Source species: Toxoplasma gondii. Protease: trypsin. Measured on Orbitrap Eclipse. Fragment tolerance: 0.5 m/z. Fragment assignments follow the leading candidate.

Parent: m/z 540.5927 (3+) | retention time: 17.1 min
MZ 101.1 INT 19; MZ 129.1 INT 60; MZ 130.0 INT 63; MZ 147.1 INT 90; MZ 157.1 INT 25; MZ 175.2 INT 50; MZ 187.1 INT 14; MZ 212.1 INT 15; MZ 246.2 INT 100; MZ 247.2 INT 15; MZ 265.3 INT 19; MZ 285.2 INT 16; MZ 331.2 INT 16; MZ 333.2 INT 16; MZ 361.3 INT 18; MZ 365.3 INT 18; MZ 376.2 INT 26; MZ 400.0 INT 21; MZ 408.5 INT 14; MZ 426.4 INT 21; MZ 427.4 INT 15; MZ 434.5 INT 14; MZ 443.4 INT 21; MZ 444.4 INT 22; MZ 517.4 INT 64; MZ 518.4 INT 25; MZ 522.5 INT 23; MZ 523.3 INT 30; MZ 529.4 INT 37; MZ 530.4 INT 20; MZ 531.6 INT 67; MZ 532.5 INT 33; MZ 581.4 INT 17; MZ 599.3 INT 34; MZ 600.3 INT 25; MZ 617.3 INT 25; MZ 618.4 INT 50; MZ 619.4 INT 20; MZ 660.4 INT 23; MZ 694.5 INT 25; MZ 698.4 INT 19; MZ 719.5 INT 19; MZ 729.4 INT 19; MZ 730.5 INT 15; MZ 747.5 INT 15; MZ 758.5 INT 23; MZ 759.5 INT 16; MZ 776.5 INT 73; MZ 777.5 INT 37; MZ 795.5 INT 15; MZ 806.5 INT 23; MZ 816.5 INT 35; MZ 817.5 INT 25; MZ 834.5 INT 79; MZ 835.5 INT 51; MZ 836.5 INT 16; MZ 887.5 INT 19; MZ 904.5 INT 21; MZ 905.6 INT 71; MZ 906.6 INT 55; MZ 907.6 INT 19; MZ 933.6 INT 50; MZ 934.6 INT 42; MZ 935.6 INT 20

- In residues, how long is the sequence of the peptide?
  The peptide is 17 residues long.

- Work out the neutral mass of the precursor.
  Neutral mass: 1618.756 Da; formula: (m/z − 1.00728) × 3.

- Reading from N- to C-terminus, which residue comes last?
  R, arginine.

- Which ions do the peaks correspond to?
  * 175.2 = y1
* 212.1 = b2
* 246.2 = y2
* 361.3 = y3
* 517.4 = y5
* 518.4 = y5 M+1
* 599.3 = b7-18
* 617.3 = b7
* 618.4 = y6
* 619.4 = y6 M+1
* 698.4 = b8-18
* 719.5 = y7
* 776.5 = y8
* 777.5 = y8 M+1
* 904.5 = y9

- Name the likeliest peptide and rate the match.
  NPSGSSSVQGTTGVDAR
Reliability: near certain, 99%

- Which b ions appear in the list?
  b2 and b7.

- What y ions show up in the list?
  y1, y2, y3, y5, y6, y7, y8 and y9.